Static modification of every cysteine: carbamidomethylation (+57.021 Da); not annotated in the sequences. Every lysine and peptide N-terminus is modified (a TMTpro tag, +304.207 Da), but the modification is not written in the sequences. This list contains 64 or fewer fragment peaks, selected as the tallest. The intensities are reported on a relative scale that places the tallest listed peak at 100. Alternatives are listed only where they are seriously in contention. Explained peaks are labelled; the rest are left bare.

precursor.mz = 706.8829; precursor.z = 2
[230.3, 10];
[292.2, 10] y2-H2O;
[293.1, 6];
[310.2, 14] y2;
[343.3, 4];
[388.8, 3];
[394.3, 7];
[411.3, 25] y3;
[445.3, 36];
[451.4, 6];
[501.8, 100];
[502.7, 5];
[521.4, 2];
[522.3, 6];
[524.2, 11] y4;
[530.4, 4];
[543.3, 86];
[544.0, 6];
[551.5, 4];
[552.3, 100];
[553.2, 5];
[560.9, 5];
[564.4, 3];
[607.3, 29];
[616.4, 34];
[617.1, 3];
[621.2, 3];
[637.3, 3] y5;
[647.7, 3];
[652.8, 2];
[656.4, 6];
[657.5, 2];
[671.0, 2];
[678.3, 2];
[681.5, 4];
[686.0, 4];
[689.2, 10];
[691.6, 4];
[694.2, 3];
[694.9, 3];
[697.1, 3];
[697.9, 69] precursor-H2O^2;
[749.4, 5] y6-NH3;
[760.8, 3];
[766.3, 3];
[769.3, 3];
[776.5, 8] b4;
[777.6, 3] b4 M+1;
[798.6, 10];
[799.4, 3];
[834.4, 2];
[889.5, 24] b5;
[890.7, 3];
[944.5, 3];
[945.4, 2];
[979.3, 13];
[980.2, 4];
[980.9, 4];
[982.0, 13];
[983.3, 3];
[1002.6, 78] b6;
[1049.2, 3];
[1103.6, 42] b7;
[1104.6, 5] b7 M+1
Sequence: DVQELLTQY, 99%
Mods: only the fixed ones | Mass error: -0.5 ppm | Intensity explained: 34% | Bonds covered: 4 of 8 | Protein's organism: Homo sapiens | Measured neutral mass: 1411.751 Da

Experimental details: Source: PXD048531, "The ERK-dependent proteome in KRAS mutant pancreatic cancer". The sample material stems from Homo sapiens. Conditions of this sample: material: cultured cells; health: pancreatic ductal adenocarcinoma (KRAS mutant); extract: total peptides (global proteome); multiplexed conditions: SCH772984 1 uM vs vehicle (DMSO), 1 h and 24 h; fraction: 15. Digestion: trypsin. Setup: Orbitrap Fusion Lumos, CID. Expect fragment mass errors of up to 0.5 m/z.